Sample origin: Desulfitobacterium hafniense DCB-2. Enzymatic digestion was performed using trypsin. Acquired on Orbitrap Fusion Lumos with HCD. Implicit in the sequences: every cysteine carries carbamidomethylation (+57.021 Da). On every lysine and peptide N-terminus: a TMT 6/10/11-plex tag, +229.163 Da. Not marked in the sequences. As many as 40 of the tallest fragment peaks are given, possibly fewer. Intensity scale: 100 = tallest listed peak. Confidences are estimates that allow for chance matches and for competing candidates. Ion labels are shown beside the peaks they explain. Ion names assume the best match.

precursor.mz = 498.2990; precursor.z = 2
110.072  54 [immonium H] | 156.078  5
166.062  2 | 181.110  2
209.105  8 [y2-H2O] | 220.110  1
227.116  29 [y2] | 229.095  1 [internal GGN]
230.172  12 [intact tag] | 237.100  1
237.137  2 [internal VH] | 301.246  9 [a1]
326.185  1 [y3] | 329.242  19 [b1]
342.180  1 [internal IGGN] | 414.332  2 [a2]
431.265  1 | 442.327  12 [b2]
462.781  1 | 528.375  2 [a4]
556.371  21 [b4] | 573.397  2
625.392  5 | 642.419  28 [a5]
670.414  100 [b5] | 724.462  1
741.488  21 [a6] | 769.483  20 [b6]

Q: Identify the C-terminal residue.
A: It is alanine (A).

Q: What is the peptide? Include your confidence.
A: VIGGNVHA - 98%

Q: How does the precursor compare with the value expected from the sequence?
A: Against the calculated m/z of 498.2954, the error is +7.2 ppm.

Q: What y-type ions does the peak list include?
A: y2 and y3.

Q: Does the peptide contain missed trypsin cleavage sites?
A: Zero.

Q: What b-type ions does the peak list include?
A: b1, b2, b4, b5 and b6.